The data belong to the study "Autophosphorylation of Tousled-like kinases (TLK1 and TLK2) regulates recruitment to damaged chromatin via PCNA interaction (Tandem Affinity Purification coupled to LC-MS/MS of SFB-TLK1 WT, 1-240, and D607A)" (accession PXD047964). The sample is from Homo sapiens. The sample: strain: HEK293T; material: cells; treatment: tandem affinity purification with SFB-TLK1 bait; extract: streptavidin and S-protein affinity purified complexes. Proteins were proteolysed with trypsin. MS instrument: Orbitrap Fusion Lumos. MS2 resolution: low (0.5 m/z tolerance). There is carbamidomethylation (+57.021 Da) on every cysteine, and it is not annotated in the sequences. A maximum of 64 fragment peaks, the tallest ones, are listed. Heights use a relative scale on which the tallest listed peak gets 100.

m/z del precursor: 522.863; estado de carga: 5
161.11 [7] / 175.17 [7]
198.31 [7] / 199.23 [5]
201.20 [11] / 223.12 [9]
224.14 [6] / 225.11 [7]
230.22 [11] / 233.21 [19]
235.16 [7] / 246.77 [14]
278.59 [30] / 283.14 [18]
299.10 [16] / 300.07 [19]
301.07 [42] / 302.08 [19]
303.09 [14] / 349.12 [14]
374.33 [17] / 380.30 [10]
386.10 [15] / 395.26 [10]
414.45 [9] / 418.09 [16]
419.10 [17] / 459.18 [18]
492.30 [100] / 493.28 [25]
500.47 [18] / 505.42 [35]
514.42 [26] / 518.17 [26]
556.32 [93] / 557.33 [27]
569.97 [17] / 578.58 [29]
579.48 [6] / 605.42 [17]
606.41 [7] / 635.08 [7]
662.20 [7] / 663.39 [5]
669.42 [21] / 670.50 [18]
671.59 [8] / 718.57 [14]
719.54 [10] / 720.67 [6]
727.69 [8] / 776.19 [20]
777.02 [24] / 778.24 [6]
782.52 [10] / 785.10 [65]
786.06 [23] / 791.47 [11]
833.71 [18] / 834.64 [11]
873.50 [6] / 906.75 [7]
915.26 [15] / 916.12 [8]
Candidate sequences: {"KEDRFDVHQLANDPYLLPHM[Oxidation]R": "confident, 98%"}
Modified residues: oxidation on M20
Formula: C115H176N34O34S
Share of listed intensity explained: 35%
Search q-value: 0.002
Source protein: Serine/threonine-protein kinase tousled-like 1 (TLK1, Q9UKI8)
Position in protein: 719-739
Residues the ladder does not order: K1-D6, V7-H8, A11-N12, H19-M20
Peak annotations:
161.11 [7] n/a / 175.17 [7] y1
198.31 [7] n/a / 199.23 [5] n/a
201.20 [11] n/a / 223.12 [9] n/a
224.14 [6] n/a / 225.11 [7] n/a
230.22 [11] a2 or y3(2+) / 233.21 [19] n/a
235.16 [7] n/a / 246.77 [14] n/a
278.59 [30] y4(2+) / 283.14 [18] n/a
299.10 [16] n/a / 300.07 [19] n/a
301.07 [42] n/a / 302.08 [19] n/a
303.09 [14] n/a / 349.12 [14] n/a
374.33 [17] n/a / 380.30 [10] n/a
386.10 [15] n/a / 395.26 [10] n/a
414.45 [9] n/a / 418.09 [16] n/a
419.10 [17] n/a / 459.18 [18] y3
492.30 [100] n/a / 493.28 [25] n/a
500.47 [18] n/a / 505.42 [35] n/a
514.42 [26] b8(2+) / 518.17 [26] n/a
556.32 [93] y4 / 557.33 [27] y4 isotope
569.97 [17] n/a / 578.58 [29] b9(2+)
579.48 [6] n/a / 605.42 [17] n/a
606.41 [7] n/a / 635.08 [7] b10(2+)
662.20 [7] n/a / 663.39 [5] n/a
669.42 [21] y5 / 670.50 [18] n/a
671.59 [8] n/a / 718.57 [14] n/a
719.54 [10] n/a / 720.67 [6] n/a
727.69 [8] b12(2+) / 776.19 [20] n/a
777.02 [24] n/a / 778.24 [6] n/a
782.52 [10] y6 / 785.10 [65] b13(2+)
786.06 [23] n/a / 791.47 [11] b6
833.71 [18] b14(2+) / 834.64 [11] n/a
873.50 [6] b7-NH3 / 906.75 [7] n/a
915.26 [15] b15(2+) / 916.12 [8] n/a